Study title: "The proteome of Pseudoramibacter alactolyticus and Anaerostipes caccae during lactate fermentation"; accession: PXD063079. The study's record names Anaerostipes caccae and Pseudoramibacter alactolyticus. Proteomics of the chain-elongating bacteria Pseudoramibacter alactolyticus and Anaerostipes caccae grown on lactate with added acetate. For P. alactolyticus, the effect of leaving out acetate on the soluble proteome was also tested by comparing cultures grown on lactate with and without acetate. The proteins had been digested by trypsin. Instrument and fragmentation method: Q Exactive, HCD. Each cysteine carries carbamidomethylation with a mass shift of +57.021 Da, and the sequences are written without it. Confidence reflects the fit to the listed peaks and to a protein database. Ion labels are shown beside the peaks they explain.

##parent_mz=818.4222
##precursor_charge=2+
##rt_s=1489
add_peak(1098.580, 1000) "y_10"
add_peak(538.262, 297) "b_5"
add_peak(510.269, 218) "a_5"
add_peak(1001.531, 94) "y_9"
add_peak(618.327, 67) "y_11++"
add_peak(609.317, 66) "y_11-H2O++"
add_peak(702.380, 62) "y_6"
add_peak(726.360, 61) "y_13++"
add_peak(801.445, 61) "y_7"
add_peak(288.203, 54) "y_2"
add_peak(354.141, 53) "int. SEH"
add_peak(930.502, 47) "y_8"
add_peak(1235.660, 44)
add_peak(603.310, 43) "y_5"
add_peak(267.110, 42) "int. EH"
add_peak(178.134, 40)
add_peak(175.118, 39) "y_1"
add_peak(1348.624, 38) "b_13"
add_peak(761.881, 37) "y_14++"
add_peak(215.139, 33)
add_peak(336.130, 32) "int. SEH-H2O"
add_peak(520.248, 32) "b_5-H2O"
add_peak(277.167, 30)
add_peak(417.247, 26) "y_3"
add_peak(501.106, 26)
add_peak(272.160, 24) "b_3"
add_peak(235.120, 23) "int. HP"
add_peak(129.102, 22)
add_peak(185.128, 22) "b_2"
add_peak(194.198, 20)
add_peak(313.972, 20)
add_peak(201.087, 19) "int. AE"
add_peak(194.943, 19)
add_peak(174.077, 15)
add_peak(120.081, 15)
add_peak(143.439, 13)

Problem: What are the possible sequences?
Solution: LASEHPAEVVGEEIR, probability 0.99

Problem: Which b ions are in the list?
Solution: b2, b3, b5 and b13.